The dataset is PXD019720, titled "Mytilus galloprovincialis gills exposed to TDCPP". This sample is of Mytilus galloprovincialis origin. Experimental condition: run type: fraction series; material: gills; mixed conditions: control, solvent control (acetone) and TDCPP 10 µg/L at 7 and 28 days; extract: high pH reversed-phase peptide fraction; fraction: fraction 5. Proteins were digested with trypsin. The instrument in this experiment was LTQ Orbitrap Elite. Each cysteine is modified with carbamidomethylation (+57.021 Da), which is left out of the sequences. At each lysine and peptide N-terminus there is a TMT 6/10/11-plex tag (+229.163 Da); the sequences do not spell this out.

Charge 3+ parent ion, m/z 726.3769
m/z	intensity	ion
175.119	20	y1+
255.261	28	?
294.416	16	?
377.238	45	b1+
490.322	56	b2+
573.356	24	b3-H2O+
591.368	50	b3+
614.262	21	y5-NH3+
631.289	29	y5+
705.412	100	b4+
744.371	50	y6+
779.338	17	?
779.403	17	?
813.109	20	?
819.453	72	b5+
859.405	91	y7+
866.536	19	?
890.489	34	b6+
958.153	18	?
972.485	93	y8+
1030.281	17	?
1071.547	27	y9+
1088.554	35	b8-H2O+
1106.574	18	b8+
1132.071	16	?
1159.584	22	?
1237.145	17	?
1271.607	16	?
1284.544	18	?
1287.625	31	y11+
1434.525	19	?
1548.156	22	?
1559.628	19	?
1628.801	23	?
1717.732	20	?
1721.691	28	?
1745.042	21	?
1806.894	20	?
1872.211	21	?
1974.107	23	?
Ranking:
- FITNNAESVIDINNNNR, 0.99
Modifications: only the fixed ones
Molecular formula: C89[13C]4H150N27[15N]O32
Bond coverage: 12 of 16
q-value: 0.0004
Order not shown by the fragments: E7-S8